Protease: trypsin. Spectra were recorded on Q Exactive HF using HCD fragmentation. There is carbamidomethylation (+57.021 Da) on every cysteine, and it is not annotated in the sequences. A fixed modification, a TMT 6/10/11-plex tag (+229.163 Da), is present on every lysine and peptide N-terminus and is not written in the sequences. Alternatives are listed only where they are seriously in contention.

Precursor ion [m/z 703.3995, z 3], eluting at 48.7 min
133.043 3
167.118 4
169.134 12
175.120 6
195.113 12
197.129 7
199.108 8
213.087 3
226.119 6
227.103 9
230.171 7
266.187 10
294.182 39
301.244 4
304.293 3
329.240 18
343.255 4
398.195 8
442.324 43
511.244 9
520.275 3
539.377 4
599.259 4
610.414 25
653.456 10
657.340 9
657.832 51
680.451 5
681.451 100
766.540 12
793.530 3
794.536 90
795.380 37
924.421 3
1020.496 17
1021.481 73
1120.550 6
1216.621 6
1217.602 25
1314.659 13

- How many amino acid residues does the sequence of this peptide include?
  Residues: 17.

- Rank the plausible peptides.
  * VLPAALPPVPQ(deam)PVCTYR, confident, 99%

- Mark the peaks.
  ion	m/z
imm(C(cam))	133.043
internal-PP-CO	167.118
internal-PV-CO	169.134
y1	175.120
internal-PP	195.113
internal-PV	197.129
internal-PQ(deam)-CO	199.108
internal-PQ(deam)	227.103
cleaved tag	230.171
internal-PPV	294.182
a1	301.244
b1	329.240
y6^2	398.195
b2	442.324
y8^2	511.244
internal-PPVPQ(deam)	520.275
b3	539.377
y4	599.259
b4	610.414
a5	653.456
y11^2	657.832
b5	681.451
a6	766.540
b6	794.536
y6	795.380
y7	924.421
y8	1021.481
y9	1120.550
y10	1217.602
y11	1314.659

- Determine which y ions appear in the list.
  y1, y4, y6, y7, y8, y9, y10 and y11.

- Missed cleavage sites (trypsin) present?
  The peptide contains none.

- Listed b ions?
  b1, b2, b3, b4, b5 and b6.